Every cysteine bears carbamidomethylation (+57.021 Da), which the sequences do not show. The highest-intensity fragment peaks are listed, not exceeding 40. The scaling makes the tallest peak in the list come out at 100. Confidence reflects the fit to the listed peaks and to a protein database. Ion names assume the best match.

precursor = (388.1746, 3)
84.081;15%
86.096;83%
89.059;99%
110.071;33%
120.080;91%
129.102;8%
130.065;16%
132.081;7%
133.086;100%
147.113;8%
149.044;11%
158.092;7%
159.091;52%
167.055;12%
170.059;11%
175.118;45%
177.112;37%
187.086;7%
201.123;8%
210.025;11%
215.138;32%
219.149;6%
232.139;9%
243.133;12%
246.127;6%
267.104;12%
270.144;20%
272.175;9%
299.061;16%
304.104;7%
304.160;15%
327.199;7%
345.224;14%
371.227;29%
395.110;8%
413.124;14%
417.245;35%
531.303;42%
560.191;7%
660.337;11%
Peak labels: 175.12 is y1 +R; 304.16 is y2 +E; 417.25 is y3 +L; 413.12 is b3 +HCD; 560.19 is b4 +F; 158.09 is y1-NH3; 395.11 is b3-H2O; 215.14 is int(LE-CO); 243.13 is int(LE); 86.10 is L/I immonium; 110.07 is H immonium; 120.08 is F immonium; 159.09 is W immonium
Putative peptide: HCDFWLER
Match probability: 0.99
Mods: only the fixed ones | Elemental formula: C52H71N15O14S | Intensity explained: 45% | Precursor neutral mass: 1161.502 Da

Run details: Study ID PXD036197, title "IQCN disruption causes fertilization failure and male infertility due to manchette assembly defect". Sample origin: Mus musculus. Sample conditions: strain: C57BL/6J; material: testis; time: 8 weeks of age; extract: calmodulin immunoprecipitation eluate. The protease here was trypsin. The data come from Q Exactive HF. Where isotope peaks gave a fragment's charge, it was converted to its singly charged m/z.